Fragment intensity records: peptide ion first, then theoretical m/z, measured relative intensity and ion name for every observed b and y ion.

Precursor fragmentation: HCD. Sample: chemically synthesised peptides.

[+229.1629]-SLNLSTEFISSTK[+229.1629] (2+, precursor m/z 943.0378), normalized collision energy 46
(317.202 95) [b1],
(376.276 29) [y1],
(430.286 46) [b2],
(477.323 13) [y2],
(544.329 100) [b3],
(564.355 12) [y3],
(651.387 17) [y4],
(657.413 26) [b4],
(744.445 20) [b5],
(764.472 6) [y5],
(845.493 12) [b6],
(911.540 3) [y6],
(974.536 17) [b7],
(1040.583 2) [y7],
(1121.604 4) [b8]

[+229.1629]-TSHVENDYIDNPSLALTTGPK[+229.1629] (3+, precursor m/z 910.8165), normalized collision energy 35
(237.168 3) [y2²⁺],
(278.158 10) [b3²⁺],
(327.692 6) [b4²⁺],
(331.218 7) [b1],
(376.276 37) [y1],
(392.214 12) [b5²⁺],
(418.250 7) [b2],
(449.235 6) [b6²⁺],
(473.328 49) [y2],
(506.749 100) [b7²⁺],
(530.350 53) [y3],
(555.309 27) [b3],
(588.280 36) [b8²⁺],
(631.398 37) [y4],
(644.822 8) [b9²⁺],
(654.377 20) [b4],
(702.336 34) [b10²⁺],
(732.445 47) [y5],
(759.357 19) [b11²⁺],
(783.420 14) [b5],
(845.529 22) [y6],
(897.463 8) [b6],
(916.567 23) [y7],
(1012.490 30) [b7],
(1029.651 4) [y8],
(1116.683 5) [y9],
(1175.553 21) [b8],
(1213.735 9) [y10],
(1288.637 12) [b9],
(1403.664 18) [b10],
(1517.707 17) [b11]

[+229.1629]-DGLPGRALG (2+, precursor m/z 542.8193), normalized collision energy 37
(189.123 5) [y2],
(345.197 46) [b1],
(402.219 7) [b2],
(413.243 23) [b6²⁺],
(416.262 2) [y4],
(448.761 5) [b7²⁺],
(473.283 2) [y5],
(505.303 6) [b8²⁺],
(515.303 47) [b3],
(570.336 17) [y6],
(612.355 1) [b4],
(669.377 7) [b5],
(683.420 5) [y7],
(740.441 100) [y8]

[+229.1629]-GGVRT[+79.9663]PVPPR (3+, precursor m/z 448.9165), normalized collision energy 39
(175.119 76) [y1],
(272.172 15) [y2],
(300.195 41) [b4²⁺],
(344.213 17) [b2],
(369.224 82) [y3],
(390.702 16) [b5²⁺],
(443.282 23) [b3],
(468.293 8) [y4],
(565.346 100) [y5]

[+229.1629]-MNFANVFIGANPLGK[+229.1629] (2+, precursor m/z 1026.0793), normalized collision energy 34
(361.211 23) [b1],
(376.276 24) [y1],
(433.297 51) [y2],
(475.254 31) [b2],
(546.381 5) [y3],
(622.322 32) [b3],
(643.434 100) [y4],
(693.359 35) [b4],
(757.477 30) [y5],
(807.402 74) [b5],
(828.514 12) [y6],
(885.536 61) [y7],
(906.471 65) [b6],
(998.620 25) [y8],
(1053.539 56) [b7],
(1145.688 34) [y9],
(1166.623 30) [b8],
(1223.644 14) [b9],
(1244.756 8) [y10],
(1294.682 13) [b10],
(1358.799 10) [y11],
(1408.724 21) [b11],
(1429.836 7) [y12],
(1576.905 3) [y13],
(1618.861 3) [b13],
(1675.883 1) [b14],
(1690.948 4) [y14]

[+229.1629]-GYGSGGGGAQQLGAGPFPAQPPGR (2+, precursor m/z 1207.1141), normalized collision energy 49
(175.119 57) [y1],
(232.140 14) [y2],
(287.192 100) [b1],
(329.193 32) [y3],
(426.246 88) [y4],
(450.255 47) [b2],
(507.276 38) [b3],
(576.301 8) [y12²⁺],
(594.308 38) [b4],
(651.330 29) [b5],
(708.351 32) [b6],
(722.394 19) [y7],
(765.373 31) [b7],
(822.394 71) [b8],
(893.431 47) [b9],
(910.464 26) [y20²⁺],
(1021.490 43) [b10],
(1149.549 19) [b11],
(1319.654 8) [b13]

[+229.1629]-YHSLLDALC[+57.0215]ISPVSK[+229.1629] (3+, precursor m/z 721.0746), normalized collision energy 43
(265.650 9) [b2²⁺],
(309.166 29) [b3²⁺],
(330.218 4) [y4²⁺],
(365.708 23) [b4²⁺],
(376.276 22) [y1],
(393.234 10) [b1],
(422.250 10) [b5²⁺],
(463.308 48) [y2],
(479.763 100) [b6²⁺],
(515.282 24) [b7²⁺],
(530.292 16) [b2],
(562.376 12) [y3],
(571.824 2) [b8²⁺],
(617.324 18) [b3],
(659.429 34) [y4],
(730.409 10) [b4],
(746.461 18) [y5],
(843.493 4) [b5],
(859.545 3) [y6],
(958.520 13) [b6],
(1019.576 2) [y7],
(1029.557 6) [b7],
(1142.641 2) [b8]

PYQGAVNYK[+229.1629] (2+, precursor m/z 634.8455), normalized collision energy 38
(261.123 64) [b2],
(376.276 84) [y1],
(389.182 36) [b3],
(446.203 11) [b4],
(504.787 2) [y7²⁺],
(517.241 12) [b5],
(539.339 56) [y2],
(653.382 100) [y3],
(752.450 55) [y4],
(823.488 22) [y5],
(880.509 74) [y6],
(1008.568 24) [y7],
(1171.631 6) [y8]

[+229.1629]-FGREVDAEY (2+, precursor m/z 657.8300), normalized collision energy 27
(182.081 8) [y1],
(360.206 5) [b4²⁺],
(377.239 3) [b1],
(409.740 3) [b5²⁺],
(467.253 100) [b6²⁺],
(502.772 9) [b7²⁺],
(567.293 46) [b8²⁺],
(590.361 1) [b3],
(818.472 1) [b5],
(933.499 6) [b6],
(938.421 5) [y8],
(1004.536 4) [b7],
(1133.579 5) [b8]

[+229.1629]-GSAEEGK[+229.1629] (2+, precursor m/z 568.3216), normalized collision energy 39
(287.192 36) [b1],
(374.224 39) [b2],
(376.276 35) [y1],
(433.297 100) [y2],
(445.261 30) [b3],
(562.340 71) [y3],
(574.303 72) [b4],
(691.382 31) [y4],
(703.346 65) [b5],
(760.367 22) [b6],
(762.419 32) [y5],
(849.452 19) [y6]